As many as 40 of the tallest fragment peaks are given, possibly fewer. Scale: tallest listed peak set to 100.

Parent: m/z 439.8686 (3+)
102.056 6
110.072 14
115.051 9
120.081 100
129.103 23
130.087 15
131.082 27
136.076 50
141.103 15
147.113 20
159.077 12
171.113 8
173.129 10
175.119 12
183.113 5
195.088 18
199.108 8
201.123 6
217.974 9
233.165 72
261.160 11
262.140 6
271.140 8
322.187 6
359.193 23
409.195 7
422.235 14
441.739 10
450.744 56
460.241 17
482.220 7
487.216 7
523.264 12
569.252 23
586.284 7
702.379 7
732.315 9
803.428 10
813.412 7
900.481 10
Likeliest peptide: K[GG]EDVYSC[Carbamidomethyl]FR (99%)
Formula: C56H84N16O19S; Calculated mass: 1316.5819 Da; Precursor error: +1.5 ppm; Matched intensity: 33%; Protein's organism: Homo sapiens; Measured neutral mass: 1316.584 Da
Peak identities: 120.08 immonium F, 136.08 immonium Y, 569.25 y4, 175.12 y1, 732.32 y5, 482.22 y3, 586.28 b4, 487.22 b3, 322.19 y2, 102.06 immonium E

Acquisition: The origin of the sample is Homo sapiens. Sample details: strain: U2OS; material: cells; treatment: MG132 (proteasome inhibitor); dose: 10 µM; time: 4 h; medium: DMEM with 10% fetal bovine serum; extract: diGly (K-ε-GG) antibody enrichment; fraction: pool P1. Digestion was done with trypsin. Instrument and fragmentation method: Q Exactive, HCD.